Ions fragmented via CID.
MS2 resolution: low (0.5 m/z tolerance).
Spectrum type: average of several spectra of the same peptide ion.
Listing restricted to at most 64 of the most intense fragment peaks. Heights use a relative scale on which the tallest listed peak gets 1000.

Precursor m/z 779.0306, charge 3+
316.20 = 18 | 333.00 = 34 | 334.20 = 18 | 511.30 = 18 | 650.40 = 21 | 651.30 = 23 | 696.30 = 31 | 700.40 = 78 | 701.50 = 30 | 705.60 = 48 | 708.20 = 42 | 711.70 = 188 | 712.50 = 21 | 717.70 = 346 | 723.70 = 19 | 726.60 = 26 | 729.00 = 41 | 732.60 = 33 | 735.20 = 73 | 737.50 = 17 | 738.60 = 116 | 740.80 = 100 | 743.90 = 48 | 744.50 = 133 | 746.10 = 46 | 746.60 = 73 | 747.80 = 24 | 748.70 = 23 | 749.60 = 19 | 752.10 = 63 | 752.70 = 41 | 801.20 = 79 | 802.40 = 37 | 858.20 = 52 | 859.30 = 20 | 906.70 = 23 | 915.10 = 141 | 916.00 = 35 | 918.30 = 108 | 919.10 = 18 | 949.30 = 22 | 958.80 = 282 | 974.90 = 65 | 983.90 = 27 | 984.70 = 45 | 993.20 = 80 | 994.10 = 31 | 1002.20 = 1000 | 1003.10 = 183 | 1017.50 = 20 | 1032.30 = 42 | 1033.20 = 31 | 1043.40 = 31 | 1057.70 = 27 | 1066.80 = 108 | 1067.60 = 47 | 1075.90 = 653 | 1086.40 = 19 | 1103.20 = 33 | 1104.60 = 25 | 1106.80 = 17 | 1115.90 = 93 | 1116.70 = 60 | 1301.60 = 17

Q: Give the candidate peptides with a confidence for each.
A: NAM(+15.99)SSNNWIVVSNEFDHLNK
Chance of being right: 99%

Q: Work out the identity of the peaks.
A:
333.00: b3
511.30: y4
711.70: y18-H2O+++ or y18-NH3+++
717.70: b13++ or y18+++
735.20: b7
801.20: y13++
858.20: y14++
915.10: y15++
958.80: y16++
993.20: y17-H2O++
1002.20: y17++
1017.50: b9-NH3
1066.80: y18-H2O++ or y18-NH3++
1075.90: y18++

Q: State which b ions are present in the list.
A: b3 and b7.

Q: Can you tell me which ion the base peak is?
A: The m/z 1002.20 peak is y17++, meaning the last 17 residues (SSNNWIVVSNEFDHLNK), charge 2+.